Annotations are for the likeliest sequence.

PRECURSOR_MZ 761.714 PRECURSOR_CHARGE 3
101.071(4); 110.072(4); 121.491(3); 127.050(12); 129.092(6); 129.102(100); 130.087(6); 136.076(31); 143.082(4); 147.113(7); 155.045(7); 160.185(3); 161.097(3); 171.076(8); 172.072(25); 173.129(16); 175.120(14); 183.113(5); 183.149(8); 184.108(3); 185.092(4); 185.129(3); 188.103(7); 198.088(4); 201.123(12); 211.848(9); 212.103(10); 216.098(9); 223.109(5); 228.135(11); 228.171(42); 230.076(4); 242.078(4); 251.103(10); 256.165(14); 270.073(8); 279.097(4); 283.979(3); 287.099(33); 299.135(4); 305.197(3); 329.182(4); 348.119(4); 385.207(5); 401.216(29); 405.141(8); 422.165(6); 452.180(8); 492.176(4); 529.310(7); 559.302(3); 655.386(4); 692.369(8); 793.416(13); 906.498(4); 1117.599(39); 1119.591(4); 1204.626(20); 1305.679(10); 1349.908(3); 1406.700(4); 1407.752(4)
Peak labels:
ion	m/z
imm. Y	136.076
b2-NH3	155.045
b2	172.072
y1	175.120
b3-NH3	270.073
b3	287.099
internal SPN	299.135
internal LNT	329.182
y3	401.216
y4	529.310
y9^2+	559.302
y5	692.369
y6	793.416
y7	906.498
y9	1117.599
y10	1204.626
y11	1305.679
y12	1406.700
Ranking:
* GNDYSILNTTSPNLTYKPER	secure, 99%
PTMs: none
Formula: C99H155N27O35
Explained intensity: 40%
Cleavages seen: 12 of 19
Source protein: Argininosuccinate synthase (argG, Q0JY61)
Taxon: Cupriavidus necator
Precursor neutral mass: 2282.120 Da

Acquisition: Origin (species): Cupriavidus necator H16. Conditions of this sample: strain: Re2058/pCB113 (derived from H16); material: promoter pull-down eluate from crude protein extract; medium: mineral salts medium with canola oil and urea; treatment: promoter DNA pull-down. The peptides result from digestion with trypsin. The peptides were measured on Q Exactive HF. These are deconvoluted peaks, so an ion of higher charge, the precursor included, can appear at its 1+ m/z.